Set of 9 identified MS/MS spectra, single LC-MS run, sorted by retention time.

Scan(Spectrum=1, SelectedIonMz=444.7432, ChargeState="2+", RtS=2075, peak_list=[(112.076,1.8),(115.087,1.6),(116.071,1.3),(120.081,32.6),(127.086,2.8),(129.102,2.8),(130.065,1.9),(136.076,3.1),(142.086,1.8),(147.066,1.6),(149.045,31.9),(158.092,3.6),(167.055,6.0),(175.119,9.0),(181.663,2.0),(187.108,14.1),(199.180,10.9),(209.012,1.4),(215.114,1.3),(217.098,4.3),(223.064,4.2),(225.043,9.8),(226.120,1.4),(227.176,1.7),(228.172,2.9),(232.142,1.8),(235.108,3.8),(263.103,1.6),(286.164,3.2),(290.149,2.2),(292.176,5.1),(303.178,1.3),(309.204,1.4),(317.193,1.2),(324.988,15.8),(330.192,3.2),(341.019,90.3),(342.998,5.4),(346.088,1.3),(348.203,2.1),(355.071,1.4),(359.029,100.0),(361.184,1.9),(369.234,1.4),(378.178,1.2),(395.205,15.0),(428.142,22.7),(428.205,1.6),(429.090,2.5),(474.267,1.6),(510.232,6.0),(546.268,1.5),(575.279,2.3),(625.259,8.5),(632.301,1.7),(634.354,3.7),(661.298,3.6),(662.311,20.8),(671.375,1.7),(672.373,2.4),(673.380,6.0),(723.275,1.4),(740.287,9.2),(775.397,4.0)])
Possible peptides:
- LLSEEAAR 90%
Elemental formula: C37H65N11O14
Error: +0.7 ppm
Taxon: Mycobacterium tuberculosis
Precursor neutral mass: 887.472 Da
Order not shown by the fragments: none
Fragment matches: y1+ (175.119), y3+ (317.193), y5+ (575.279), y6+ (662.311), y7+ (775.397), b2+ (227.176), y1-NH3+ (158.092), a2+ (199.180)
Probable second peptide in the scan: FDDDYGR [z=2] - y2+ (232.142), b2+ (263.103), y3+ (395.205), y4+ (510.232), y5+ (625.259), y6+ (740.287)

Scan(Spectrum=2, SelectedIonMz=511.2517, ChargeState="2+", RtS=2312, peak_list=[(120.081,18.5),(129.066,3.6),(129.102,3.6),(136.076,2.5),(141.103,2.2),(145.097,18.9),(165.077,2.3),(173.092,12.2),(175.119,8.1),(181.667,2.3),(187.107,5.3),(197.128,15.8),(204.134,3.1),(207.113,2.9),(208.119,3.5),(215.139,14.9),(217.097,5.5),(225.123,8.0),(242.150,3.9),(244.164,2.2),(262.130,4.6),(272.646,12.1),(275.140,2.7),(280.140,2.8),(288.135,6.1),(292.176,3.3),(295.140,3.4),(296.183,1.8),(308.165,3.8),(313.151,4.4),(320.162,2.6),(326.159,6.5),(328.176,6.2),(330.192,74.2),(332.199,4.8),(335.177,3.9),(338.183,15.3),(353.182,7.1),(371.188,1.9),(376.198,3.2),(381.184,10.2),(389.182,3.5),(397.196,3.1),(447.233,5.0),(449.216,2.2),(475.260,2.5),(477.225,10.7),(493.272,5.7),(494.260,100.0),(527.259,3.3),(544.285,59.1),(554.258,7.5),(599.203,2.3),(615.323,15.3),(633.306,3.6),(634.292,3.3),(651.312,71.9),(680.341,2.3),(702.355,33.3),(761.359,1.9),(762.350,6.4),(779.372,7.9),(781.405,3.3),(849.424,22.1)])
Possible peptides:
- ELQPSEYR 99%
Elemental formula: C44H68N12O16
Error: +1.2 ppm
Taxon: Mycobacterium tuberculosis
Precursor neutral mass: 1020.489 Da
Order not shown by the fragments: E1-L2, S5-E6
Fragment matches: y1+ (175.119), y2+ (338.183), y4+ (554.258), y5+ (651.312), y5++ (326.159), y6+ (779.372), b3+ (371.188), y3-H2O+ (449.216), y5-H2O+ (633.306), y5-NH3+ (634.292), y6-H2O+ (761.359), y6-NH3+ (762.350), y6-H2O++ (381.184), b2-H2O+ (225.123), b3-H2O+ (353.182), a2+ (215.139), internal QPS-H2O (295.140), internal QPS (313.151), imm Y (136.076)
Probable second peptide in the scan: TAFSAPGGGTR [z=2] - b2+ (173.092), b3+ (320.162), y5+ (447.233), y6+ (544.285), y7+ (615.323), y8+ (702.355), y9+ (849.424)

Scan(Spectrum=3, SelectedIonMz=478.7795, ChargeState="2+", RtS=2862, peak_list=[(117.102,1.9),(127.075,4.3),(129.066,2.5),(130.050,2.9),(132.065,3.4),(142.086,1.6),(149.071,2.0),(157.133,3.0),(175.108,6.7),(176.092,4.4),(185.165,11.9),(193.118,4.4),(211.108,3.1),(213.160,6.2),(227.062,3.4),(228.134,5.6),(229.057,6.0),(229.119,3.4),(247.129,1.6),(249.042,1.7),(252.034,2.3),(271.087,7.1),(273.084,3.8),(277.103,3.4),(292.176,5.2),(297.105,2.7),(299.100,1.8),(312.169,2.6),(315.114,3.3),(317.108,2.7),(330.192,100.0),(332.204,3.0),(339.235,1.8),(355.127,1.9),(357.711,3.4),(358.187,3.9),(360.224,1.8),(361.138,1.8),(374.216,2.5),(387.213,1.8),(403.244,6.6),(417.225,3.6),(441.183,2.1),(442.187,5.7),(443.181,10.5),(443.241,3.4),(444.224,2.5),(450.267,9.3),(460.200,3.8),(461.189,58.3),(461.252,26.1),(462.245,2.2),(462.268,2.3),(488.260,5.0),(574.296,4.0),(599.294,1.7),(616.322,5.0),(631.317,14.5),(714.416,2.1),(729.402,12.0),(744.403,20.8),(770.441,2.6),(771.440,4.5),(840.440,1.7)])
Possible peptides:
- LVLGSASPGR 90%
Elemental formula: C41H73N13O13
Error: -0.7 ppm
Taxon: Mycobacterium tuberculosis
Precursor neutral mass: 955.544 Da
Order not shown by the fragments: L1-V2, S5-R10
Fragment matches: y6+ (574.296), y7+ (631.317), y8+ (744.403), b2+ (213.160), y3-NH3+ (312.169), a2+ (185.165)

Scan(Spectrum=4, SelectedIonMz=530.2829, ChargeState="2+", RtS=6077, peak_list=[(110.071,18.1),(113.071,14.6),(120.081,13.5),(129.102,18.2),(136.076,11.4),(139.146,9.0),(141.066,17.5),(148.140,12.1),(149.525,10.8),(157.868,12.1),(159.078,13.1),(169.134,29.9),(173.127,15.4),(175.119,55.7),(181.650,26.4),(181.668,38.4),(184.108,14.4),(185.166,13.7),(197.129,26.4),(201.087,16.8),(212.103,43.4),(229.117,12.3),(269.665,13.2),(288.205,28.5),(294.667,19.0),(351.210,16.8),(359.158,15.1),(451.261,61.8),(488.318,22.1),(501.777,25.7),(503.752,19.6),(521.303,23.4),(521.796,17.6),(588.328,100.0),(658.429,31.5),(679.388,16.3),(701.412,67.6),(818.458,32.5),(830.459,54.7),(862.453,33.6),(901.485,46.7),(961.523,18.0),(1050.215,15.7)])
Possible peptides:
- GTAELHYLR 99%
Elemental formula: C47H74N14O14
Error: +0.3 ppm
Taxon: Mycobacterium tuberculosis
Precursor neutral mass: 1058.551 Da
Order not shown by the fragments: none
Fragment matches: y1+ (175.119), y2+ (288.205), y3+ (451.261), y4+ (588.328), y4++ (294.667), y5+ (701.412), y5++ (351.210), y6+ (830.459), y7+ (901.485), y8++ (501.777), b2+ (159.078), b4+ (359.158), b2-H2O+ (141.066), b3-H2O+ (212.103), internal AE (201.087), imm H (110.071), imm Y (136.076)

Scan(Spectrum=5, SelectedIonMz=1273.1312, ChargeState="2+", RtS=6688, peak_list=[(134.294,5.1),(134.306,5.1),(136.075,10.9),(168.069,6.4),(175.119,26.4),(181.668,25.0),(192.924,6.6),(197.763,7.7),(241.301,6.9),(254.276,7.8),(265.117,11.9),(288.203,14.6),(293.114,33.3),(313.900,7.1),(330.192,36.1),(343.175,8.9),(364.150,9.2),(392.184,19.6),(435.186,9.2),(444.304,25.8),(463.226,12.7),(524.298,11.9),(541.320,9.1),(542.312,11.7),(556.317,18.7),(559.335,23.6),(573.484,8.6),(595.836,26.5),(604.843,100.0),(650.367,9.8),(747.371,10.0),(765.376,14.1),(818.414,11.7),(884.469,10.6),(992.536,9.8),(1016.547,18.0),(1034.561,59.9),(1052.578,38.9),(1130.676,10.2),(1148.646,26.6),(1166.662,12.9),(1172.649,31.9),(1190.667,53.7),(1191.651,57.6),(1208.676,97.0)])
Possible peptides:
- YEVAAAGGVDTTSDPPIGLGDDLRR 90%
Elemental formula: C108H173N31O40
Error: +0.9 ppm
Taxon: Mycobacterium tuberculosis
Precursor neutral mass: 2544.248 Da
Order not shown by the fragments: Y1-E2, A5-V9, D10-D14, P15-D21, L23-R24
Fragment matches: y1+ (175.119), y3+ (444.304), y4+ (559.335), y11+ (1208.676), b2+ (293.114), b3+ (392.184), b4+ (463.226), b9+ (818.414), y4-H2O+ (541.320), y4-NH3+ (542.312), y8-NH3+ (884.469), y11-H2O+ (1190.667), y11-NH3+ (1191.651), a2+ (265.117), imm Y (136.075)

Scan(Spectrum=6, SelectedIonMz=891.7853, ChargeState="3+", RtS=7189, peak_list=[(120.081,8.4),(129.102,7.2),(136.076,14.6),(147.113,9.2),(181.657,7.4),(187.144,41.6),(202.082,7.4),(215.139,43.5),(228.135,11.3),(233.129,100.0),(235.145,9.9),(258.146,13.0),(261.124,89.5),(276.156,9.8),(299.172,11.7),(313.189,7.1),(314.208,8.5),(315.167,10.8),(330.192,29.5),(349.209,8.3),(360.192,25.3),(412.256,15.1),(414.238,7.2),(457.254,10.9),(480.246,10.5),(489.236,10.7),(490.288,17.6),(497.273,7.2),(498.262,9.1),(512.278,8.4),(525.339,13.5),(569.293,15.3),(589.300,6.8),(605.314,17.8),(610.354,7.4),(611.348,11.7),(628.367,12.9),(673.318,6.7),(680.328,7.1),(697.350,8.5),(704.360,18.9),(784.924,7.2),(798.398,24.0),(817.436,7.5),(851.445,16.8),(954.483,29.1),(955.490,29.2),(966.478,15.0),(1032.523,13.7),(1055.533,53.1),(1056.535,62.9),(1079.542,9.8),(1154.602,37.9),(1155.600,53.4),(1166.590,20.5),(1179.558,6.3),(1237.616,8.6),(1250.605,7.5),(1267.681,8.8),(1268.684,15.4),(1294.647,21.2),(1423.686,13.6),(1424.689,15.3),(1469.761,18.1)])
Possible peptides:
- GAVALIIADNIDEQAM[Oxidation]GGTLGANTDVK 90%
Elemental formula: C112H189N31O42S
Error: +0.5 ppm
Taxon: Mycobacterium tuberculosis
Precursor neutral mass: 2672.334 Da
Order not shown by the fragments: G1-V3, I7-Q14, G17-T19, G21-V26
Fragment matches: y1+ (147.113), y7+ (704.360), y8+ (817.436), y11+ (1032.523), y12+ (1179.558), y13+ (1250.605), b3+ (228.135), b4+ (299.172), b5+ (412.256), b6+ (525.339), y1-H2O+ (129.102), y6-H2O++ (315.167)
Probable second peptide in the scan: TLVSNLVTGVTQGYTTK [z=2] - b2+ (215.139), b3+ (314.208), y3+ (349.209), y5+ (569.293), b6+ (628.367), y6+ (697.350), y7+ (798.398), y9+ (954.483), y10+ (1055.533), y11+ (1154.602), y12+ (1267.681)

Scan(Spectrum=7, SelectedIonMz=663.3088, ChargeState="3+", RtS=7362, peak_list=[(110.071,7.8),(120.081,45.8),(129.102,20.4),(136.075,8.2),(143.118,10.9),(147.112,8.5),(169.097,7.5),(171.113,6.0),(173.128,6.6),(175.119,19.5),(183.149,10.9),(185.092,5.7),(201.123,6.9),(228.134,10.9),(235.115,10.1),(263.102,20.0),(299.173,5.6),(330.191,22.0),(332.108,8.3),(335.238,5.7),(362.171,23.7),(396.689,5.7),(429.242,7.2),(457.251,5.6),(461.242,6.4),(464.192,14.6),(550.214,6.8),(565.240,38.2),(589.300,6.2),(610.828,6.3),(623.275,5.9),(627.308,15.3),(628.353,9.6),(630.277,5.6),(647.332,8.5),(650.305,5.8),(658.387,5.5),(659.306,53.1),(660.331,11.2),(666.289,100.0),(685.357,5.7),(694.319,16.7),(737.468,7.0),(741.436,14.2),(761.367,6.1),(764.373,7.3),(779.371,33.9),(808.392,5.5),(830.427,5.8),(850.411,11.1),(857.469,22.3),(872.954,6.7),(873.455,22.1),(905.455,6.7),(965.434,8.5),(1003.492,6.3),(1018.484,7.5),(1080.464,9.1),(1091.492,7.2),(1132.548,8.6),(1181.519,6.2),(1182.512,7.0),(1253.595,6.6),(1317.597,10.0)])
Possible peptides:
- FDVVQAFTDDALTTC[Carbamidomethyl]ER 99%
Elemental formula: C85H130N22O31S
Error: +2.6 ppm
Taxon: Mycobacterium tuberculosis
Precursor neutral mass: 1986.905 Da
Order not shown by the fragments: F1-D2, C15-E16
Fragment matches: y1+ (175.119), y3+ (464.192), y4+ (565.240), y5+ (666.289), y6+ (779.371), y7+ (850.411), y8+ (965.434), y9+ (1080.464), y10+ (1181.519), b2+ (263.102), b3+ (362.171), b4+ (461.242), b5+ (589.300), b6+ (660.331), y6-H2O+ (761.367), internal VQ (228.134), internal VQA (299.173), internal TDD (332.108), imm F (120.081), y10+ isotope (1182.512)

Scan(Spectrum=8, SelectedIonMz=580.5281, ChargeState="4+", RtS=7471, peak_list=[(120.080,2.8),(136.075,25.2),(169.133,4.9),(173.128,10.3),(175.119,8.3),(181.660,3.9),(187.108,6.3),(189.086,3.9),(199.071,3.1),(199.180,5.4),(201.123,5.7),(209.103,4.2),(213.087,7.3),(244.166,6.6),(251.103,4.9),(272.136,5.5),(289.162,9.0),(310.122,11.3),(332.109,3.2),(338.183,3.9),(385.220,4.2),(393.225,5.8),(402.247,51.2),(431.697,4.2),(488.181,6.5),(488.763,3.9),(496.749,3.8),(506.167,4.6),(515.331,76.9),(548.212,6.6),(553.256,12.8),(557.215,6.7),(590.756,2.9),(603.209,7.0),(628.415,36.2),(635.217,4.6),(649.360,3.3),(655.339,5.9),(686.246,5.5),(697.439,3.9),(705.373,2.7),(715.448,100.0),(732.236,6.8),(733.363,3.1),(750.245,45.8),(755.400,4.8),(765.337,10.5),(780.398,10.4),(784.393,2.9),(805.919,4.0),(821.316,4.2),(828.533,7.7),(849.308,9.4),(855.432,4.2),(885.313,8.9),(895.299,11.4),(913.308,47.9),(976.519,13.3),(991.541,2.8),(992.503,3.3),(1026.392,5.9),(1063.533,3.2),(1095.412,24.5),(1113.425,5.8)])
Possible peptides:
- DTDVDYTTVFVAHAGSDLHGAK 90%
Elemental formula: C101H151N27O36
Error: +0.8 ppm
Taxon: Mycobacterium tuberculosis
Precursor neutral mass: 2318.083 Da
Order not shown by the fragments: D1-D3, V4-Y6, T8-V9, F10-V11, G15-K22
Fragment matches: y8+ (784.393), y9+ (855.432), y10+ (992.503), y10++ (496.749), y11+ (1063.533), y13++ (655.339), y15++ (755.400), y16++ (805.919), b3+ (332.109), y2-NH3+ (201.123), b2-H2O+ (199.071), a2+ (189.086), imm F (120.080), imm Y (136.075)
Probable second peptide in the scan: HAIAC[Carbamidomethyl]PDPVMYLEPK [z=3] - b2+ (209.103), y2+ (244.166), b4+ (393.225), b5+ (553.256), y5+ (649.360), b7+ (765.337), y6+ (780.398), y8+ (976.519)

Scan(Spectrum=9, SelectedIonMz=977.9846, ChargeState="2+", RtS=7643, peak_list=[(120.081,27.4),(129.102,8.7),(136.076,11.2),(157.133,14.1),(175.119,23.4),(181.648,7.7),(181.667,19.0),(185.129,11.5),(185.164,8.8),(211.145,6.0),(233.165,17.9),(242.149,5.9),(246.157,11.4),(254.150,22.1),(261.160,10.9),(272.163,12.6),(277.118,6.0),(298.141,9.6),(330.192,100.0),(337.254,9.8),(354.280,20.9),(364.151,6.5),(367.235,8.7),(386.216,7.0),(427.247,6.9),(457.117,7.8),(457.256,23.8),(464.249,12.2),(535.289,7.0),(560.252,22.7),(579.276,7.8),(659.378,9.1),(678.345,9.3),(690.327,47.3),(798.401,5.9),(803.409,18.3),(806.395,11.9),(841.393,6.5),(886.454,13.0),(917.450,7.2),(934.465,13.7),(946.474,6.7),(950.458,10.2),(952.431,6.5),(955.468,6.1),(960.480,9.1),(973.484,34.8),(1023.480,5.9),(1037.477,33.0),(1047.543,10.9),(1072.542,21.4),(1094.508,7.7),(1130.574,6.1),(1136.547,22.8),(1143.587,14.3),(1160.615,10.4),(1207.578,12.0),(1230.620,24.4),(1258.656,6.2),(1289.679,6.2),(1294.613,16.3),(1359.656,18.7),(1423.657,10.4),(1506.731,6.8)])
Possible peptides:
- LASLFESAVSM[Oxidation]LPMSEAR 99%
Elemental formula: C84H139N21O28S2
Error: +0.3 ppm
Taxon: Mycobacterium tuberculosis
Precursor neutral mass: 1953.955 Da
Order not shown by the fragments: L1-A2, L4-F5, S10-M11, P13-E16
Fragment matches: y1+ (175.119), y2+ (246.157), y6+ (690.327), y7+ (803.409), y9+ (1037.477), y10+ (1136.547), y11+ (1207.578), y12+ (1294.613), y13+ (1423.657), b2+ (185.129), b3+ (272.163), y9-CH4SO+ (973.484), y10-CH4SO+ (1072.542), y11-CH4SO+ (1143.587), y12-CH4SO+ (1230.620), y13-CH4SO+ (1359.656), y14-CH4SO+ (1506.731), b3-H2O+ (254.150), b4-H2O+ (367.235), a2+ (157.133), internal FES (364.151), imm F (120.081)
Probable second peptide in the scan: FLEQQNQVLQTKWELLQQVDTSTR [z=3] - b2+ (261.160), y4+ (464.249), y5+ (579.276), y6+ (678.345), y8+ (934.465), y9+ (1047.543), y11+ (1289.679)

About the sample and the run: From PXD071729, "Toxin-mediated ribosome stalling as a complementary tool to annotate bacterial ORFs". Sample source (organism): Mycobacterium tuberculosis H37Rv. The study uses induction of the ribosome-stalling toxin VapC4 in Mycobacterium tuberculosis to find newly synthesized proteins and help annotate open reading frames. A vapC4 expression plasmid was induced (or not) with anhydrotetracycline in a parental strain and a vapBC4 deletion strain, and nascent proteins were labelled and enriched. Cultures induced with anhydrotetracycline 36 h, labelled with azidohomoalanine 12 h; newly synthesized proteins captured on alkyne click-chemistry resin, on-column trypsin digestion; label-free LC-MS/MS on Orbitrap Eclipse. The enzyme used for digestion was trypsin. Note that the instrument was Orbitrap Eclipse.